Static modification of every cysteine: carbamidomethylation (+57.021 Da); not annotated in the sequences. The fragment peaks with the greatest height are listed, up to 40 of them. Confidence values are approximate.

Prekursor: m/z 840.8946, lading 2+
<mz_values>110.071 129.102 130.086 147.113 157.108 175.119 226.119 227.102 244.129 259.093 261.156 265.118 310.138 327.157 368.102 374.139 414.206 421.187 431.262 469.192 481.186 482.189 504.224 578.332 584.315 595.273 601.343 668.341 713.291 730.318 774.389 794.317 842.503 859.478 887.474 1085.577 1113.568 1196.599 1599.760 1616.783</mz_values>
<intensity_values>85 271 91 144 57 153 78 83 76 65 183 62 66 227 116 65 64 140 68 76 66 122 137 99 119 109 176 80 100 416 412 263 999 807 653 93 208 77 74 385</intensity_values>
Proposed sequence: RQEVAW[+3.9949]IPEM[+15.9949]CNK 90%
Cleavages seen: 8 of 12
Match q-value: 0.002
Measured neutral mass: 1679.775 Da
Residues the ladder does not order: R1-E3, V4-A5, P8-E9
Marked peaks: y1-H2O+ (129.10) | y1-NH3+ (130.09) | y1+ (147.11) | y2-NH3+ (244.13) | y2+ (261.16) | int(PEM[+15.9949]) (374.14) | b3+ (414.21) | y3+ (421.19) | y4-CH4SO+ (504.22) | b5+ (584.32) | y6-CH4SO+ (730.32) | b6+ (774.39) | y6+ (794.32) | a7+ (859.48) | b7+ (887.47) | a9+ (1085.58) | b9+ (1113.57) | b10-CH4SO+ (1196.60)

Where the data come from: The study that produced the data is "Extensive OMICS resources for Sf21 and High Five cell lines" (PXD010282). Organisms in this study: Spodoptera frugiperda and Trichoplusia ni. The sample: strain: Sf21; material: cells; extract: tryptic peptides, high pH reversed-phase prefractionated; method: MaxQuant Andromeda peak list, HCD FTMS. For digestion, trypsin was used. Fragments with a clear isotope pattern were recalculated as singly charged ions.